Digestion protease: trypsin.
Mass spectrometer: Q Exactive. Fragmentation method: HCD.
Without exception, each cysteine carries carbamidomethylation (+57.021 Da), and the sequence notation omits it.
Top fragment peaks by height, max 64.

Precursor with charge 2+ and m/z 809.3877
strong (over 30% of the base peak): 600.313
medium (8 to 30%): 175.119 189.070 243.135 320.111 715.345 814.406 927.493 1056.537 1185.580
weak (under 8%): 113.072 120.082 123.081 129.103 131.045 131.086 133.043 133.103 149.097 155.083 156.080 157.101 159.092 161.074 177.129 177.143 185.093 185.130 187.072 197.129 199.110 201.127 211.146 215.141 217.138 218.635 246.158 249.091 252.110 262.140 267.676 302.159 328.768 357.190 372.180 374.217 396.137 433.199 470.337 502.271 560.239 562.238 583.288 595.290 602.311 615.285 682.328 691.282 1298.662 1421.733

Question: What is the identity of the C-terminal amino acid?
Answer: Arginine (R)

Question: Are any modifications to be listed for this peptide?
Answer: Modifications to report: none.

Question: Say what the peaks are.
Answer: 175.119 [y1 +R], 374.217 [y3 +AQ], 600.313 [y5 +PE], 715.345 [y6 +D], 814.406 [y7 +V], 927.493 [y8 +I], 1056.537 [y9 +E], 1185.580 [y10 +E], 1298.662 [y11 +L], 189.070 [b2 +MG], 320.111 [b3 +M], 433.199 [b4 +L], 562.238 [b5 +E], 691.282 [b6 +E], 357.190 [y3-NH3], 583.288 [y5-NH3], 161.074 [a2], 215.141 [LE-CO internal], 243.135 [LE internal], 372.180 [LEE internal]

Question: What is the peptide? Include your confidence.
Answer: MGMLEEIVDPEAQR
Assignment confidence: 0.98

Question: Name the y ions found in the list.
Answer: y1, y3, y5, y6, y7, y8, y9, y10 and y11.

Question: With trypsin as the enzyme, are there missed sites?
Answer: No missed sites.

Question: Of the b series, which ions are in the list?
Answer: b2, b3, b4, b5 and b6.

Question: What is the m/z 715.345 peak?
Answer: The identity of the m/z 715.345 peak is y6: the last 6 residues (DPEAQR), charge 1+.